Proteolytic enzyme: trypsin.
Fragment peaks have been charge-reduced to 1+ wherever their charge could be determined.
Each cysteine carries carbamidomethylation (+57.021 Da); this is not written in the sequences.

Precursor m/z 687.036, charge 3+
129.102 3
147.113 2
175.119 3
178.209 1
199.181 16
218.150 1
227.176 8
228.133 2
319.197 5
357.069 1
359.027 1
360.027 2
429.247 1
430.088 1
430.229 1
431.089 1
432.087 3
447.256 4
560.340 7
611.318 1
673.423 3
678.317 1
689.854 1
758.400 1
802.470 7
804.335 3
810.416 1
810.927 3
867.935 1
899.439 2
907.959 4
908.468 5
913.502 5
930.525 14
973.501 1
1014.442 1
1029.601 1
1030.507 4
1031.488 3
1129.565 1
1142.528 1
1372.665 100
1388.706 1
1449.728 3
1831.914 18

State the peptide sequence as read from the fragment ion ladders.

The precursor appears at m/z 687.036 with charge 3+; its neutral mass is 2058.086 Da.

y fragments, read from the C-terminus, starting with one water and one proton (19.018):
y1 147.113: +128.095 = K
y2 218.150: +71.037 = A
y3 319.197: +101.047 = T
y4 447.256: +128.059 = Q
y5 560.340: +113.084 = L/I
y6 673.423: +113.083 = L/I
y7 802.470: +129.047 = E
y8 930.525: +128.055 = Q
y9 1029.601: +99.076 = V
Intact peptide (MH+) less the final y ion: 1029.49 = a stretch of undetermined residues

Reading from the N-terminal end, the b series starts at a proton (1.007):
b2 227.176: +226.169 = maybe L/I + L/I
b? 1030.507: +803.331 = a stretch of undetermined residues
b? 1129.565: +99.058 = V

Reading, N- to C-terminus: [226.169][803.331]VQELLQTAK (unresolved stretches are given as masses). L = Leu or Ile.

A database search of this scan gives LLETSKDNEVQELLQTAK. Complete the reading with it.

226.169 = LL (calculated 226.168)
803.331 = ETSKDNE (calculated 803.330)
The whole peptide comes to 2058.084 Da, against 2058.086 measured.

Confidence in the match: 99%
Labelled peaks: y1 147.11, y2 218.15, y3 319.20, y4 447.26, y5 560.34, y6 673.42, y7 802.47, y8 930.53, y9 1029.60, y13++ 758.40, y17++ 973.50, b2 227.18, b9 1030.51, b10 1129.57, y1-H2O 129.10, y4-H2O 429.25, y4-NH3 430.23, y8-NH3 913.50, y16-H2O++ 907.96, a2 199.18, y16-H2O++ isotope 908.47